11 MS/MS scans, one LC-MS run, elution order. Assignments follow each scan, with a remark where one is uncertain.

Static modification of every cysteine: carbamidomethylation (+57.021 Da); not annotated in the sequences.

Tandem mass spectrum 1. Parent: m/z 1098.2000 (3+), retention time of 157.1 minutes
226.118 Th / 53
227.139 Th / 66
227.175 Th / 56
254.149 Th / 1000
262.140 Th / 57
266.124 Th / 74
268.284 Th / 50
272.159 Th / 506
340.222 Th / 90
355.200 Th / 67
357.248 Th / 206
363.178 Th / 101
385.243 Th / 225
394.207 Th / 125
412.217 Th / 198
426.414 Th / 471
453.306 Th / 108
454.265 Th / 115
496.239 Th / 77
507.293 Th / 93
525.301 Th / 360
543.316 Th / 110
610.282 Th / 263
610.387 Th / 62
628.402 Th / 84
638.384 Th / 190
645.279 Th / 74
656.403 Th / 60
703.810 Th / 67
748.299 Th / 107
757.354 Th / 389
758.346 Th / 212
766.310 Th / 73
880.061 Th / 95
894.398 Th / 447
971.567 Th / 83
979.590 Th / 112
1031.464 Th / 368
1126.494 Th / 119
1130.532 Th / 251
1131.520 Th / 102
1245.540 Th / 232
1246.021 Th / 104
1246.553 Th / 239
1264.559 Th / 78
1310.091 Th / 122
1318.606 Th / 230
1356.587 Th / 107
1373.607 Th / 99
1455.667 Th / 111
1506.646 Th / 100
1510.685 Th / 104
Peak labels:
- b3-H2O, 254.149
- b3, 272.159
- y7, 894.398
- y6, 757.354
- y8, 1031.464
- b6-H2O, 525.301
- y5, 610.282
- y9, 1130.532
- y10 M+1, 1246.553
- y10, 1245.540
- y22(2+), 1318.606
- b4, 385.243
- a4, 357.248
- b7-H2O, 638.384
- y22-NH3(2+), 1310.091
- b6, 543.316
- y11-NH3, 1356.587
- y12, 1510.685
- PQH internal, 363.178
- y11, 1373.607
- a7, 628.402
- y4, 496.239
- QH internal, 266.124
- b7, 656.403
- y2, 262.140
- LL internal, 227.175
- PQ internal, 226.118
Peptide call: ASLLTGLPQHQNGMYGLHQDVHHFNSFDK with an M+1 precursor
Probability: 0.90
Monoisotopic mass: 3290.5680 Da
Bonds covered: 14 of 28
Protein's organism: Homo sapiens

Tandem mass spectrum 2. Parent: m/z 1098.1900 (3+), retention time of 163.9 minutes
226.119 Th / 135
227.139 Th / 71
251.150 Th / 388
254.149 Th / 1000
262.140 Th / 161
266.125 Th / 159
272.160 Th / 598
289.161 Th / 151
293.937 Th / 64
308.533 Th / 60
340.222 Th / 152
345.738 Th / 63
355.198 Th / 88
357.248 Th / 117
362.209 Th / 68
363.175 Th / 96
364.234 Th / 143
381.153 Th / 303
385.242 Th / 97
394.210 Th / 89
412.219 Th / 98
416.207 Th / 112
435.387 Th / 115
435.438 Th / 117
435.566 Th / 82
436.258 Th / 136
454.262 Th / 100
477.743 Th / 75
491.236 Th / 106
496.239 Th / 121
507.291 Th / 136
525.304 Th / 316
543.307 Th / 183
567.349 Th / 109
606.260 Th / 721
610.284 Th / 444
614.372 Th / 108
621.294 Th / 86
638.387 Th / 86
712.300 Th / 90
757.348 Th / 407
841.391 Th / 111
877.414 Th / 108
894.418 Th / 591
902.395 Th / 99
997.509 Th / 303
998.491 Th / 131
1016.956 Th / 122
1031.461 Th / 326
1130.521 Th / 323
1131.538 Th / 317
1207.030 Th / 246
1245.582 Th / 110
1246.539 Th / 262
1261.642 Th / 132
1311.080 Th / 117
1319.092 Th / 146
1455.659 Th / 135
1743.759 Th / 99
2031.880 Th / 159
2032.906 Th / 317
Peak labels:
- b3-H2O, 254.149
- PQHQN[Deamidated] internal, 606.260
- b3, 272.160
- y7, 894.418
- y5, 610.284
- y6, 757.348
- LH internal, 251.150
- y8, 1031.461
- y9, 1130.521
- b21(2+), 1131.538
- b6-H2O, 525.304
- HQN[Deamidated] internal, 381.153
- b6, 543.307
- y2, 262.140
- QH internal, 266.125
- y17, 2031.880
- y22(2+), 1319.092
- PQ internal, 226.119
- b12, 1261.642
- y4, 496.239
- a4, 357.248
- y10, 1245.582
- PQHQ internal, 491.236
- b4, 385.242
- PQH internal, 363.175
- b7-H2O, 638.387
Peptide call: ASLLTGLPQHQN[Deamidated]GMYGLHQDVHHFNSFDK
Probability: 0.70
Close rivals: ASLLTGLPQHQNGMYGLHQ[Deamidated]DVHHFNSFDK, 0.05; ASLLTGLPQ[Deamidated]HQNGMYGLHQDVHHFNSFDK, 0.05; ASLLTGLPQHQ[Deamidated]NGMYGLHQDVHHFNSFDK, 0.05
The peaks do not settle the modification site.
Protein's organism: Homo sapiens

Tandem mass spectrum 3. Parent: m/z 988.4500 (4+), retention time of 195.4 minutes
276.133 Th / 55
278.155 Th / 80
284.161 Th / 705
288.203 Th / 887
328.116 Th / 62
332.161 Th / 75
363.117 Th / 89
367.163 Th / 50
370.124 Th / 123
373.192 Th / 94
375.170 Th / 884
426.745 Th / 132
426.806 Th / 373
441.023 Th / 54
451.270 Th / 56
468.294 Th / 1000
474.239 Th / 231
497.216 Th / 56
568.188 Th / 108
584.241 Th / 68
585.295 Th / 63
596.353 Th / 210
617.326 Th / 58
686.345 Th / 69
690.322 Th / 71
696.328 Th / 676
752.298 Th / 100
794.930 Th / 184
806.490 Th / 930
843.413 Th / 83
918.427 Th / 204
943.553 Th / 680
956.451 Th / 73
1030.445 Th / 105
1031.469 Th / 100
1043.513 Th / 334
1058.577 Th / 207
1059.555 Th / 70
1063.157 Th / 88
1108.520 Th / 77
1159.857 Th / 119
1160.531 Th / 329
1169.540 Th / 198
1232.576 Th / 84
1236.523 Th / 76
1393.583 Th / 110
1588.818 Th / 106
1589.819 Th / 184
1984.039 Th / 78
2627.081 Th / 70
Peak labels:
- y4, 468.294
- y7, 806.490
- b3, 375.170
- y8, 943.553
- y18(2+), 1043.513
- b4, 474.239
- y5, 596.353
- y9, 1058.577
- y14, 1589.819
- y29(3+), 1159.857
- CLV internal, 373.192
- CMA internal, 363.117
- y4-NH3, 451.270
- PHFD internal, 497.216
Peptide call: TCLVCMASFCQEHLQPHFDSPAFQ[Deamidated]DHPLQPPVR
Probability: 0.65
Close rivals: TCLVCMASFCQEHLQPHFDSPAFQDHPLQPPVR with an M+1 precursor, 0.05; TCLVCMASFCQEHLQ[Deamidated]PHFDSPAFQDHPLQPPVR, 0.05; TCLVCMASFCQ[Deamidated]EHLQPHFDSPAFQDHPLQPPVR, 0.05
Protein's organism: Homo sapiens

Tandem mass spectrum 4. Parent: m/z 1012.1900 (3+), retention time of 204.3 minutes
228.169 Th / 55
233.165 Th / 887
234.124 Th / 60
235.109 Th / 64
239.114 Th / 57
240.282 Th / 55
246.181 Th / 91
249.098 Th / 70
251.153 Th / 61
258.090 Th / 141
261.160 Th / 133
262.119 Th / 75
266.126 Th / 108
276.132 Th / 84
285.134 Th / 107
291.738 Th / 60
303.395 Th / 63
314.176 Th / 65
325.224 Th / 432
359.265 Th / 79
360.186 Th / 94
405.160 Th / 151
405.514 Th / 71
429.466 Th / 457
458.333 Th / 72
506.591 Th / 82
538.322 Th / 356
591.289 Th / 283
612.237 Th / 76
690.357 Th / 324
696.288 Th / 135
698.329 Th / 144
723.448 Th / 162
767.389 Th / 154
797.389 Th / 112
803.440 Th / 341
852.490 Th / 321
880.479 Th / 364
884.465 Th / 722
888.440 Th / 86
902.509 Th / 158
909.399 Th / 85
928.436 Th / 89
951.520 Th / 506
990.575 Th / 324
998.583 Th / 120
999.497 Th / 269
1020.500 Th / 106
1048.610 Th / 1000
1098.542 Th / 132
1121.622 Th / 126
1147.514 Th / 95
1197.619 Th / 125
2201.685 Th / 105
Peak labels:
- y9, 1048.610
- a2, 233.165
- PVK internal, 325.224
- PVEHQV internal, 690.357
- y7, 852.490
- PVEHQ internal, 591.289
- y6, 723.448
- PCF internal, 405.160
- b2, 261.160
- y2, 246.181
- b15-NH3(2+), 928.436
- y3, 359.265
- y4, 458.333
- y2-H2O, 228.169
Peptide call: FIPVKPCFYQNFSDEIPVEHQVLVK with an M+1 precursor
Probability: 0.75
Close rivals: FIPVKPCFYQN[Deamidated]FSDEIPVEHQVLVK, 0.10; FIPVKPCFYQ[Deamidated]NFSDEIPVEHQVLVK, 0.05
Protein's organism: Homo sapiens

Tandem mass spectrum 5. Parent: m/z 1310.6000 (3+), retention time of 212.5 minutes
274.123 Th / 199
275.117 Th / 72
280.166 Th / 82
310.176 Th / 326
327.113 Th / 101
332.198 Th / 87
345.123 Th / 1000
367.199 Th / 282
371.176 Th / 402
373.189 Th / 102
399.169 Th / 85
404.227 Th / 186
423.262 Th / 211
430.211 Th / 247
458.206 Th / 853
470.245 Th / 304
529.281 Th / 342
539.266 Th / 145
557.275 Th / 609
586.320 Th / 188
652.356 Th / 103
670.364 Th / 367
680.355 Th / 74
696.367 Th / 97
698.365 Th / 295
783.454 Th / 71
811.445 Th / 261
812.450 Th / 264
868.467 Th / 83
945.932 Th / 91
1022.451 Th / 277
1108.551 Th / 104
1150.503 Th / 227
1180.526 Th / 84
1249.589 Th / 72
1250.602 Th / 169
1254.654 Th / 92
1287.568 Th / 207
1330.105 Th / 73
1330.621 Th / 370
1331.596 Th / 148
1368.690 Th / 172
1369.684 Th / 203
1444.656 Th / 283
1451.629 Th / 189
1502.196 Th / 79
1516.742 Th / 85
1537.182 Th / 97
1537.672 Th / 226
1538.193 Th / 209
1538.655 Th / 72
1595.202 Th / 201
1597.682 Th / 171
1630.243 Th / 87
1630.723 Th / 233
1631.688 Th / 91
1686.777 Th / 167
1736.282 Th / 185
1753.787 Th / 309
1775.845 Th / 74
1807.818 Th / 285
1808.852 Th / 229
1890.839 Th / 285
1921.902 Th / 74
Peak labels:
- b3, 345.123
- b4, 458.206
- b5, 557.275
- PCI internal, 371.176
- y23(2+), 1330.621
- b6, 670.364
- a5, 529.281
- y15, 1753.787
- PCIV internal, 470.245
- y16, 1890.839
- y25(2+), 1444.656
- y9, 1022.451
- a4, 430.211
- y29(2+), 1630.723
- y10, 1150.503
- y27(2+), 1537.672
- b28-H2O(2+), 1538.193
- y11, 1287.568
- y28(2+), 1595.202
- CI internal, 274.123
- y4, 404.227
- y13, 1597.682
- b5-H2O, 539.266
- b6-H2O, 652.356
- CIV internal, 373.189
- b3-H2O, 327.113
- y16(2+), 945.932
- y26(2+), 1502.196
- y34(2+), 1921.902
Peptide call: SPCIVLADADLDN[Deamidated]AVEFAHHGVFYHQGQCCIAASR
Probability: 0.85
Close rivals: SPCIVLADADLDNAVEFAHHGVFYHQGQCCIAASR with an M+1 precursor, 0.15
The extra dalton could be deamidation or an isotope peak.
Monoisotopic mass: 3928.7720 Da
Bonds covered: 17 of 34
Protein's organism: Homo sapiens

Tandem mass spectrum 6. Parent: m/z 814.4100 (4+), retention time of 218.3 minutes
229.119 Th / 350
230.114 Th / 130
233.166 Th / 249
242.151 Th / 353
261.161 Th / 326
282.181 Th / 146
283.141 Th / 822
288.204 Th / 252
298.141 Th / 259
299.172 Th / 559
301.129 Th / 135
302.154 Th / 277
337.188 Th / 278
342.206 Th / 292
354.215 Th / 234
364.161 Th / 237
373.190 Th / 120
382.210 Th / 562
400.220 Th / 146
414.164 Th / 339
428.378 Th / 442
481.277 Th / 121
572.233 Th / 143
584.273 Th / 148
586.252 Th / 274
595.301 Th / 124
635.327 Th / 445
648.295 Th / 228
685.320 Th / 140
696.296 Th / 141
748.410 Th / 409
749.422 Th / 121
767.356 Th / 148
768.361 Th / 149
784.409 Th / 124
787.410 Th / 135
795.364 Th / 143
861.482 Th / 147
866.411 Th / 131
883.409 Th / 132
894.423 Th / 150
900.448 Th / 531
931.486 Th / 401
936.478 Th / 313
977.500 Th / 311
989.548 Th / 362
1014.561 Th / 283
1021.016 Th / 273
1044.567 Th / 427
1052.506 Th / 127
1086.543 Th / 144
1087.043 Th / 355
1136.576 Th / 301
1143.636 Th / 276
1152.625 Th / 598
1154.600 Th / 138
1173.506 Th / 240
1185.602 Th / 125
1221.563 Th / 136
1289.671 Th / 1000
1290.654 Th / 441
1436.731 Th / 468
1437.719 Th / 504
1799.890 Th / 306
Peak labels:
- y10, 1289.671
- PNA internal, 283.141
- y9, 1152.625
- b4-H2O, 382.210
- b3, 299.172
- y14(2+), 900.448
- b15-NH3, 1437.719
- y11, 1436.731
- y5, 635.327
- y6, 748.410
- y8, 989.548
- y18(2+) M+1, 1087.043
- GLA internal, 242.151
- SDPN internal, 414.164
- y14, 1799.890
- MGL internal, 302.154
- y17(2+), 1021.016
- APE internal, 298.141
- PEH internal, 364.161
- b6-H2O, 584.273
- y7, 861.482
- LAP internal, 282.181
- b4, 400.220
- y18(2+), 1086.543
- b8-H2O, 795.364
- y12(2+), 787.410
- b9-H2O, 866.411
- y20(2+), 1185.602
- PNAVV internal, 481.277
- MGLA internal, 373.190
Peptide call: GIQTSDPNAVVMGLAPEHFHYQILNQAFR with an M+1 precursor
Probability: 0.85
Close rivals: GIQTSDPN[Deamidated]AVVMGLAPEHFHYQILNQAFR, 0.05
The extra dalton could be deamidation or an isotope peak.
Monoisotopic mass: 3252.6139 Da
Bonds covered: 14 of 28
Protein's organism: Homo sapiens

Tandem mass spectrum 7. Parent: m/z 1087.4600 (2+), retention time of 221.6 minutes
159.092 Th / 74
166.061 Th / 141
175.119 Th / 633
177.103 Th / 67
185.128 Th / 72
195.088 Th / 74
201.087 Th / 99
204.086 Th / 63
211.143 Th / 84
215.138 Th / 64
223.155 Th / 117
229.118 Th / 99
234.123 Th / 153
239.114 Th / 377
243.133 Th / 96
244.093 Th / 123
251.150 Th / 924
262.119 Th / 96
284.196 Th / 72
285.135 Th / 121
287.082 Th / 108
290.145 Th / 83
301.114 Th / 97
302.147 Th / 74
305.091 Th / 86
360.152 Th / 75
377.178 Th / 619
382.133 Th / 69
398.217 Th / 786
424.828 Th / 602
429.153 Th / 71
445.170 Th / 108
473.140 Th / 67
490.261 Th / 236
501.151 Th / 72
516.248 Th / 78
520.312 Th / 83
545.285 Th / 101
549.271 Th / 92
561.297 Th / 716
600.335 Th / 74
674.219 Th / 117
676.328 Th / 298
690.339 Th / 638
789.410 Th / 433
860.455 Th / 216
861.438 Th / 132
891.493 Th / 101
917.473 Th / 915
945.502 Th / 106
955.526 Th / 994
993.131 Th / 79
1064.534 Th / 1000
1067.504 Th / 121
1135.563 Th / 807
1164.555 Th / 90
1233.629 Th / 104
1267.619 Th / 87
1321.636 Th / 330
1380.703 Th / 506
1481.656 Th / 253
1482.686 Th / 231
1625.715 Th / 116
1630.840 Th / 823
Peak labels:
- y10, 1064.534
- y9, 917.473
- y11, 1135.563
- y5, 561.297
- y6, 690.339
- y1, 175.119
- y3, 377.178
- y7, 789.410
- y12, 1321.636
- y4, 490.261
- y8, 860.455
- b2, 244.093
- b7-H2O, 674.219
- y15, 1625.715
- GSC-H2O internal, 287.082
- VE internal, 229.118
- EA internal, 201.087
- b3, 301.114
- GSC internal, 305.091
- y2, 290.145
- y3-NH3, 360.152
- imm W, 159.092
- AI internal, 185.128
Peptide call: DQGSCGSCWAFGAVEAISDR with an M+1 precursor
Probability: 0.90
Monoisotopic mass: 2171.9001 Da
Bonds covered: 15 of 19
Protein's organism: Homo sapiens

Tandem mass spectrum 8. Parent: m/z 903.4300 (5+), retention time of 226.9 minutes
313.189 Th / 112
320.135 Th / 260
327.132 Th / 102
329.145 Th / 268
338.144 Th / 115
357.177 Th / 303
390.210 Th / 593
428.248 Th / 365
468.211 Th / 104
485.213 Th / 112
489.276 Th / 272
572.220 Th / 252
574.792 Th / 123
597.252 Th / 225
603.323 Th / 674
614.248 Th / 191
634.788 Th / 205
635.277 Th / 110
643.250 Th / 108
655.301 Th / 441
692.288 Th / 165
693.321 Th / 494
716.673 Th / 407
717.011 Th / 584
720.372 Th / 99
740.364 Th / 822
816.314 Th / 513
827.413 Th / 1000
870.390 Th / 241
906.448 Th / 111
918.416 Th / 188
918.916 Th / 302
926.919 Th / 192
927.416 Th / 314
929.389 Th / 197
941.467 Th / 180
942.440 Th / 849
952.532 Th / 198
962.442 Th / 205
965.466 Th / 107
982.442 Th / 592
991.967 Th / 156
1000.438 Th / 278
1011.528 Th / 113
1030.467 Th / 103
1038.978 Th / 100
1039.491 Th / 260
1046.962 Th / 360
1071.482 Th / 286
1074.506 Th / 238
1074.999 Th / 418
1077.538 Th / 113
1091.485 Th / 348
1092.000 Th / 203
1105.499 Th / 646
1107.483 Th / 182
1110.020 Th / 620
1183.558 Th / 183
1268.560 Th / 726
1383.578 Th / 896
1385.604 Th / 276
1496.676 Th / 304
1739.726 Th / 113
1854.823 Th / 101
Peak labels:
- y7, 827.413
- y11, 1383.578
- y8, 942.440
- b20(3+), 740.364
- y10, 1268.560
- y5, 603.323
- y9, 1105.499
- b20(2+), 1110.020
- y3, 390.210
- b17(2+), 982.442
- b19(3+) M+1, 717.011
- b7, 816.314
- b17(3+), 655.301
- b19(2+) M+1, 1074.999
- b19(3+), 716.673
- y17-NH3(2+), 1046.962
- y15(2+) M+1, 927.416
- y12, 1496.676
- VEQ internal, 357.177
- b16(2+) M+1, 918.916
- b10, 1071.482
- b9, 1000.438
- y4, 489.276
- AQE internal, 329.145
- b3-H2O, 320.135
- y14(2+), 870.390
- b19(2+), 1074.506
- y10(2+), 634.788
- b8, 929.389
- y15(2+), 926.919
- b5, 614.248
- b16(2+), 918.416
- y11(2+), 692.288
- b3, 338.144
- b4, 485.213
- b18-NH3(2+), 1030.467
- YY internal, 327.132
- b18(2+), 1038.978
Peptide call: HEAFESDLAAHQDRVEQIAAIAQELNELDYYDSHNVNTR with an M+1 precursor
Probability: 0.50
Close rivals: HEAFESDLAAHQDRVEQIAAIAQ[Deamidated]ELNELDYYDSHNVNTR, 0.20; HEAFESDLAAHQDRVEQIAAIAQELN[Deamidated]ELDYYDSHNVNTR, 0.20
Protein's organism: Homo sapiens

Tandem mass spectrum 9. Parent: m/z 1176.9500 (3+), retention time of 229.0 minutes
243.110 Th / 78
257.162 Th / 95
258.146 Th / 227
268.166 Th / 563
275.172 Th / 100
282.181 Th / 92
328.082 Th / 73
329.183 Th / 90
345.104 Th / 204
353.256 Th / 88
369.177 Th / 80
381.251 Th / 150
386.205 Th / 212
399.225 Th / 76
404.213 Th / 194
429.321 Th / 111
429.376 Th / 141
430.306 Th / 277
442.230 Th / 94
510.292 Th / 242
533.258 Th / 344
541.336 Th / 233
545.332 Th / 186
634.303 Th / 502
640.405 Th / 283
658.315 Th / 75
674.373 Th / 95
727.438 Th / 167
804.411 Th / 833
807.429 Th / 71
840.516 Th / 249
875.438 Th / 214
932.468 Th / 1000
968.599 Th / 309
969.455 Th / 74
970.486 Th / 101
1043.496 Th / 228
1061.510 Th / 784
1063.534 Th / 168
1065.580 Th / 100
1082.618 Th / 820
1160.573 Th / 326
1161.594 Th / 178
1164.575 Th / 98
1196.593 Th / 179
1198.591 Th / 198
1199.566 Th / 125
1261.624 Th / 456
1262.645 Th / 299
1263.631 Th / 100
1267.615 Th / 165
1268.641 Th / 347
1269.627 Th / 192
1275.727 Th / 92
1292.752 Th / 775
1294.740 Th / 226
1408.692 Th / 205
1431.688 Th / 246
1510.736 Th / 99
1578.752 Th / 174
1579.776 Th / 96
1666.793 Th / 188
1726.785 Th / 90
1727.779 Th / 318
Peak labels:
- y9, 932.468
- y7, 804.411
- b10, 1082.618
- y10, 1061.510
- b12, 1292.752
- PVA internal, 268.166
- y5, 634.303
- y12, 1261.624
- y4, 533.258
- y11, 1160.573
- y16 M+1, 1727.779
- b6, 640.405
- b8, 840.516
- PVALE internal, 510.292
- b5, 541.336
- y10-H2O, 1043.496
- y2-NH3, 258.146
- y8, 875.438
- y3-H2O, 386.205
- y13, 1408.692
- y3, 404.213
- b7, 727.438
- LPVA internal, 381.251
- b10-NH3, 1065.580
- y2, 275.172
- y2-H2O, 257.162
- b12-NH3, 1275.727
- y16, 1726.785
- SLQ internal, 329.183
- QN internal, 243.110
- VAEV internal, 399.225
Peptide call: KLVAEVSLQNPLPVALEGCTFTVEGAGLTEEQK with an M+1 precursor
Probability: 0.90
Monoisotopic mass: 3526.8229 Da
Bonds covered: 18 of 32
Protein's organism: Homo sapiens

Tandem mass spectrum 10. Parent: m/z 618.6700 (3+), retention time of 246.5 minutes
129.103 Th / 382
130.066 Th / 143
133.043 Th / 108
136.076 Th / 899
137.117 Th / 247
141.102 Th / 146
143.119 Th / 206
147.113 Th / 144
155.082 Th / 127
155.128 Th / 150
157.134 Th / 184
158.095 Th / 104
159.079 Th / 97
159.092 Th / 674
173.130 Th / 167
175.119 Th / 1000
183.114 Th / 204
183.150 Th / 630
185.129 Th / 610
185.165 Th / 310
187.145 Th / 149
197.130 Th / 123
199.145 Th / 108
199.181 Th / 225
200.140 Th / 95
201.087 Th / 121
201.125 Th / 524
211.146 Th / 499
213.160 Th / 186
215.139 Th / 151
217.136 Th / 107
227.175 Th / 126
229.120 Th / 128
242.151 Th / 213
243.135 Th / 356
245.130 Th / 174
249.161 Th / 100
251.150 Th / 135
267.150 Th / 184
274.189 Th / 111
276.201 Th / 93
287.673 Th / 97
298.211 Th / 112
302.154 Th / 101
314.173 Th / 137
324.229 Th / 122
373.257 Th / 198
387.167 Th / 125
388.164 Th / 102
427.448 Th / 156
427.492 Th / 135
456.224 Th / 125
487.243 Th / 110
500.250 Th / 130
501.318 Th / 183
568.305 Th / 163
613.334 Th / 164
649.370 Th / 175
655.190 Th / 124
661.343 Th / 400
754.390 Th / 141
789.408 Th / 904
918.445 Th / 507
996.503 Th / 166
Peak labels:
- y1, 175.119
- y6, 789.408
- imm W, 159.092
- y7, 918.445
- y5, 661.343
- y3, 373.257
- y4, 501.318
- b5, 613.334
- AEL internal, 314.173
- b4, 500.250
- b3, 387.167
- LLP internal, 324.229
- y2, 274.189
- imm C(cam), 133.043
- y1-NH3, 158.095
- CQV internal, 388.164
Peptide call: WAELLPLLQ[Deamidated]QCQVVR
Probability: 0.98
Monoisotopic mass: 1852.9869 Da
Bonds covered: 10 of 14
Protein's organism: Homo sapiens

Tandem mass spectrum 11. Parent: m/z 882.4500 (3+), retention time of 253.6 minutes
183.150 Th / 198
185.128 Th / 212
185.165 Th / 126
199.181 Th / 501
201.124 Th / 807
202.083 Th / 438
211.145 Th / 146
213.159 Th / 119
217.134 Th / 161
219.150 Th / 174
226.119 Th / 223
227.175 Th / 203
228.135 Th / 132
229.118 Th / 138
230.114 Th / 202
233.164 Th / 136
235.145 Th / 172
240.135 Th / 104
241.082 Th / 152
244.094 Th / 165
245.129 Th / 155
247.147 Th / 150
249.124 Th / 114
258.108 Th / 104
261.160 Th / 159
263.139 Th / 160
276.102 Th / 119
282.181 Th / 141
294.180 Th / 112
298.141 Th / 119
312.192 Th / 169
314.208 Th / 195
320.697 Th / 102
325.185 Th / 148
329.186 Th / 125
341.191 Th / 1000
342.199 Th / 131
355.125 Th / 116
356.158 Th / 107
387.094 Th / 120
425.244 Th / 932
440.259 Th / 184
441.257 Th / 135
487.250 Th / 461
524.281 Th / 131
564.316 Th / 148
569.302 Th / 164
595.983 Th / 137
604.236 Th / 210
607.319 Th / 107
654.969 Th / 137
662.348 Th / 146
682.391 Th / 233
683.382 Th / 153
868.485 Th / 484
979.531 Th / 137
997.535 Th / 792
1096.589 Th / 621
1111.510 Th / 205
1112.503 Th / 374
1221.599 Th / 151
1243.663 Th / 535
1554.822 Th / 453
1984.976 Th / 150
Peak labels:
- y3, 341.191
- y9, 997.535
- y10, 1096.589
- y11, 1243.663
- y8, 868.485
- b5, 487.250
- y6, 682.391
- y4, 440.259
- PTL internal, 312.192
- y5, 569.302
- VLE internal, 342.199
- PTL-H2O internal, 294.180
- b4-H2O, 356.158
Peptide call: ATSNLTQENMPTLFVESVLEVHGK with an M+1 precursor
Probability: 0.90
Monoisotopic mass: 2643.3214 Da
Bonds covered: 9 of 23
Protein's organism: Homo sapiens

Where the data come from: Sample source (organism): Homo sapiens. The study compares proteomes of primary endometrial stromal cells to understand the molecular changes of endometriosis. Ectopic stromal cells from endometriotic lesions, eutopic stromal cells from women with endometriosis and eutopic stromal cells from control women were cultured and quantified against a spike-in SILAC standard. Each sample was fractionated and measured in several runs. Cleavage enzyme: trypsin. Fragmentation: HCD.